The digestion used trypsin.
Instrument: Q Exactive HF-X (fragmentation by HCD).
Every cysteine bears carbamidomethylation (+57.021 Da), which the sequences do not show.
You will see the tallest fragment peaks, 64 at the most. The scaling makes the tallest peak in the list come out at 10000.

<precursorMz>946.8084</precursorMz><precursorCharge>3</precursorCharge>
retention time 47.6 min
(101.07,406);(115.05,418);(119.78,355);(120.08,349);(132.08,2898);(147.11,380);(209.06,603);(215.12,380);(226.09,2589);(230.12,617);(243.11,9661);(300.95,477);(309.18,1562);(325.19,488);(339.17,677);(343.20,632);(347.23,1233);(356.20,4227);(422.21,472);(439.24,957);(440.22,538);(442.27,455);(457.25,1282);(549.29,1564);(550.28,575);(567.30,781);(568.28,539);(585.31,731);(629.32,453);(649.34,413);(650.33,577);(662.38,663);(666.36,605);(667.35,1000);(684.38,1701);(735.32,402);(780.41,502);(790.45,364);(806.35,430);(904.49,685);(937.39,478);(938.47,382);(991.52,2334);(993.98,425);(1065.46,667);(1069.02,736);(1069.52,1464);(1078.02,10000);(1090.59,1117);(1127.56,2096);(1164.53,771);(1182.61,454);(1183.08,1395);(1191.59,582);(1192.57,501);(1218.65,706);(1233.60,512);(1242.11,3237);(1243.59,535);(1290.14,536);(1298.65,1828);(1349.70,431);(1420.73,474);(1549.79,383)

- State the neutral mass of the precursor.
  The calculation (m/z − 1.00728) × 3 returns 2837.403 Da.

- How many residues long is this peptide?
  Peptide length = 26 residues.

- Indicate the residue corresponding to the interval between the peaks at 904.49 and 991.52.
  The residue matching the gap of 87.03 is serine (S), residue mass 87.03.

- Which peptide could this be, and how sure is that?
  NQLTQVPAGNHEEAMQVSNQISDSLK, high

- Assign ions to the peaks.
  [(147.11, "y1"), (347.23, "y3"), (549.29, "y5"), (662.38, "y6"), (790.45, "y7"), (904.49, "y8"), (991.52, "y9"), (1090.59, "y10"), (1218.65, "y11"), (1420.73, "y13"), (993.98, "y18^2+"), (1078.02, "y20^2+"), (1127.56, "y21^2+"), (1191.59, "y22^2+"), (1242.11, "y23^2+"), (1298.65, "y24^2+"), (243.11, "b2"), (356.20, "b3"), (457.25, "b4"), (585.31, "b5"), (684.38, "b6"), (1069.02, "y20-H2O^2+"), (1069.52, "y20-NH3^2+"), (1183.08, "y22-NH3^2+"), (1233.60, "y23-NH3^2+"), (1290.14, "y24-NH3^2+"), (226.09, "b2-NH3"), (339.17, "b3-NH3"), (439.24, "b4-H2O"), (440.22, "b4-NH3"), (567.30, "b5-H2O"), (568.28, "b5-NH3"), (666.36, "b6-H2O"), (667.35, "b6-NH3"), (215.12, "a2"), (230.12, "int. TQ"), (325.19, "int. QVP"), (343.20, "int. QLT"), (442.27, "int. LTQV"), (101.07, "imm. Q")]

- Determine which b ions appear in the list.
  b2, b3, b4, b5 and b6.

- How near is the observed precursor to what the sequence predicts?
  Calculation gives m/z 946.7944, hence an error of +14.8 ppm.

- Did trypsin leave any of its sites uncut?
  None present.

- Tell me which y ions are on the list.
  y1, y3, y5, y6, y7, y8, y9, y10, y11, y13, y18, y20, y21, y22, y23 and y24.